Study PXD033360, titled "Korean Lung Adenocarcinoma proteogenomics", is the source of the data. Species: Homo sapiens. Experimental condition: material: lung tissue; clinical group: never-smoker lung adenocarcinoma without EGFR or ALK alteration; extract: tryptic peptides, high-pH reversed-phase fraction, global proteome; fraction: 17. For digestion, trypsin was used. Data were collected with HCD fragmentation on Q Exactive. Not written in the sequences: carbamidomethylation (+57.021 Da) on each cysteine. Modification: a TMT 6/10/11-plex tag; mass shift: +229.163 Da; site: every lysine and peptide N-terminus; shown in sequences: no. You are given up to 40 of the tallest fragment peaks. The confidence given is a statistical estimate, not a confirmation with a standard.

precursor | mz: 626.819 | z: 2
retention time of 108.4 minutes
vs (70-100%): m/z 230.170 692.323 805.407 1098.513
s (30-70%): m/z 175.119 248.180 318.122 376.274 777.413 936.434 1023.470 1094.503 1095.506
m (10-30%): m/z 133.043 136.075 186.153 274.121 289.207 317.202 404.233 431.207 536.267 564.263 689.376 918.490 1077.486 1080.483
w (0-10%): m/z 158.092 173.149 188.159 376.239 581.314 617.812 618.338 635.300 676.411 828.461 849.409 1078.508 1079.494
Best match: SSCAGLLCR
Confidence: very high
Lower-ranked matches: none found
Molecular formula: C47[13C]4H90N15[15N]O16S2; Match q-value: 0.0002
What each peak is: 175.119 = y1, 618.338 = y5, 689.376 = y6, 849.409 = y7, 936.434 = y8, 317.202 = b1, 404.233 = b2, 564.263 = b3, 635.300 = b4, 692.323 = b5, 805.407 = b6, 918.490 = b7, 158.092 = y1-NH3, 318.122 = y2-NH3, 431.207 = y3-NH3, 289.207 = a1, 376.239 = a2, 536.267 = a3, 777.413 = a6, 617.812 = p-H2O++, 274.121 = int LC, 133.043 = immonium C(cam), 230.170 = whole tag